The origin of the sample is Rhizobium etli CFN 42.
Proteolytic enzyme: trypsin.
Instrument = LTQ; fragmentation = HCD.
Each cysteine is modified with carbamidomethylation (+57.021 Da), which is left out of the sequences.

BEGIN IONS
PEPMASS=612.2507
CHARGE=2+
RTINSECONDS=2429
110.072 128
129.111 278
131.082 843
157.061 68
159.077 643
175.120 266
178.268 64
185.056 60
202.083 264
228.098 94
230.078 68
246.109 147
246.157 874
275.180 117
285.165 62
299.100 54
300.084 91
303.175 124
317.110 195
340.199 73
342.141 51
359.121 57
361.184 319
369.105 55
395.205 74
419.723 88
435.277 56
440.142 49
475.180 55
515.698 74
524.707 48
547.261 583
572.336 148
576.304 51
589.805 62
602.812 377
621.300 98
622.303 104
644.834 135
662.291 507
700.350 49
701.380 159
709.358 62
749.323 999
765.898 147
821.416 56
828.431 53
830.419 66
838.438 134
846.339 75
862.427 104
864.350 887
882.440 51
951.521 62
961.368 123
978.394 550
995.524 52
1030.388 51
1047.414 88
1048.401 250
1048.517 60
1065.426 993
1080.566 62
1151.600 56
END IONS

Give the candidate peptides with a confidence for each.
SASNDSDWDAR
Confidence in the match: almost certain

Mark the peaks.
y(1)+ 175.12, y(2)+ 246.16, y(3)+ 361.18, y(4)+ 547.26, y(5)+ 662.29, y(6)+ 749.32, y(7)+ 864.35, y(8)+ 978.39, y(9)+ 1065.43, b(2)+ 159.08, b(3)+ 246.11, b(5)+ 475.18, y(7)-H2O+ 846.34, y(8)-NH3+ 961.37, y(9)-H2O+ 1047.41, y(9)-NH3+ 1048.40, y(9)-NH3++ 524.71, b(3)-H2O+ 228.10, b(4)-H2O+ 342.14, a(2)+ 131.08, internal-SN 202.08, internal-ND 230.08, internal-SND-H2O 299.10, internal-SND 317.11

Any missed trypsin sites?
Count: 0.

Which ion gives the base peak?
Identity of m/z 749.323: y(6)+ - the last 6 residues (SDWDAR), charge 1+.